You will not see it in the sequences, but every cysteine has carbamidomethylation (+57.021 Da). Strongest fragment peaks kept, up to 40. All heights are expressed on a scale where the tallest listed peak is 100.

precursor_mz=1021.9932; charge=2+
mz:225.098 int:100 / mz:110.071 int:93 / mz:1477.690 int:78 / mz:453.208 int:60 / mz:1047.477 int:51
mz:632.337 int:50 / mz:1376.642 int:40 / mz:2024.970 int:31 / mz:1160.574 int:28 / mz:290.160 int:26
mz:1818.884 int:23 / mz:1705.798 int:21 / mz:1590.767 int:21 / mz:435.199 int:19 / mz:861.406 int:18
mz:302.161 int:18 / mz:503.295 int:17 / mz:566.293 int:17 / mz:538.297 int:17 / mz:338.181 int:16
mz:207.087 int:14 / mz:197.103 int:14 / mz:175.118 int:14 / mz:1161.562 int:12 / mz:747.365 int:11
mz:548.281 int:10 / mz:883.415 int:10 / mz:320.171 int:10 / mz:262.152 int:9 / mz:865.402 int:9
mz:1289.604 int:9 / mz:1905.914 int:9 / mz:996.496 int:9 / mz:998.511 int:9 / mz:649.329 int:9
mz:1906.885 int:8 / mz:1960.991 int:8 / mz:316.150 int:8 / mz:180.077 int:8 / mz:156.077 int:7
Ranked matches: {"HSIDITSELWNDELQSR": "99%"}
Calculated mass: 2041.9705 Da
Precursor mass error: +0.7 ppm
Bond coverage: 15 of 16
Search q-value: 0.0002
Marked peaks: 110.07: imm(H) | 175.12: y1 | 197.10: a2 | 207.09: b2-H2O | 225.10: b2 | 262.15: y2 | 316.15: internal-SID | 320.17: b3-H2O | 338.18: b3 | 435.20: b4-H2O | 453.21: b4 | 503.30: y4 | 538.30: a5 | 548.28: b5-H2O | 566.29: b5 | 632.34: y5 | 649.33: b6-H2O | 747.37: y6 | 861.41: y7 | 865.40: b8-H2O | 883.42: b8 | 996.50: b9 | 1047.48: y8 | 1160.57: y9 | 1289.60: y10 | 1376.64: y11 | 1477.69: y12 | 1590.77: y13 | 1705.80: y14 | 1818.88: y15 | 1905.91: y16

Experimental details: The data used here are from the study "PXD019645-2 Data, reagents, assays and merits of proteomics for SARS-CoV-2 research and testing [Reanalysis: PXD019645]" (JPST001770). Protein cleavage by trypsin. The data come from Orbitrap Fusion Lumos.